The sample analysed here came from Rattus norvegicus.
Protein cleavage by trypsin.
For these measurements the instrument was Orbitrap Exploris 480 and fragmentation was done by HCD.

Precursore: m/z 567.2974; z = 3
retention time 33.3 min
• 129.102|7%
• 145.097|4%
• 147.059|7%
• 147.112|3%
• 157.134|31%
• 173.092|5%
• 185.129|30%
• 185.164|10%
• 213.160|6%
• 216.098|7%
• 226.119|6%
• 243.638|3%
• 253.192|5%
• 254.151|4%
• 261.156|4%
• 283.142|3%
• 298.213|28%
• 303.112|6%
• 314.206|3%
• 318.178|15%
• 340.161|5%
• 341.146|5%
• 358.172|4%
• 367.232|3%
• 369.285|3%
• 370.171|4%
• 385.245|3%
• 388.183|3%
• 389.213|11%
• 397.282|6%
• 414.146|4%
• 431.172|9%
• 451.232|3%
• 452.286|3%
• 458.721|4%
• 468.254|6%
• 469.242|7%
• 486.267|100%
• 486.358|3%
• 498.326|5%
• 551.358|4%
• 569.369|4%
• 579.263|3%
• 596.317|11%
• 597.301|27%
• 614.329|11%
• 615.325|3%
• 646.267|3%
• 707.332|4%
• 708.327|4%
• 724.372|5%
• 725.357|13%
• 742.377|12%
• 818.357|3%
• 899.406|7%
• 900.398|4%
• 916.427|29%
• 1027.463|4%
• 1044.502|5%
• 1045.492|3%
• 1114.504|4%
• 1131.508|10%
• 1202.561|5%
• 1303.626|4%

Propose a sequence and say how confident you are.
ALLVTASQC(+71.04)QQPAGNK - 90%

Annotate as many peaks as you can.
147.11 [y_1], 261.16 [y_2], 318.18 [y_3], 389.21 [y_4], 486.27 [y_5], 243.64 [y_5^2+], 614.33 [y_6], 742.38 [y_7], 916.43 [y_8], 458.72 [y_8^2+], 1044.50 [y_9], 1131.51 [y_10], 1202.56 [y_11], 1303.63 [y_12], 185.13 [b_2], 298.21 [b_3], 397.28 [b_4], 498.33 [b_5], 569.37 [b_6], 129.10 [y_1-18], 469.24 [y_5-17], 597.30 [y_6-17], 725.36 [y_7-17], 899.41 [y_8-17], 1027.46 [y_9-17], 1114.50 [y_10-17], 551.36 [b_6-18], 157.13 [a_2], 369.29 [a_4], 145.10 [internal-TA-28], 173.09 [internal-TA], 185.16 [internal-LV-28], 213.16 [internal-LV], 216.10 [internal-SQ], 226.12 [internal-QP], 303.11 [internal-QC(+71.04)], 314.21 [internal-LVT], 340.16 [internal-PAGN], 385.25 [internal-LVTA], 388.18 [internal-TASQ], 431.17 [internal-QC(+71.04)Q]

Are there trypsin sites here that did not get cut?
It has none.

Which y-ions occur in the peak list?
y1, y2, y3, y4, y5, y6, y7, y8, y9, y10, y11 and y12.

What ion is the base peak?
Ion: y_5. m/z: 486.267. Corresponds to the last 5 residues (PAGNK), charge 1+.

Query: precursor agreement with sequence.
The calculated m/z equals 567.2980; accordingly, the error equals -1.1 ppm.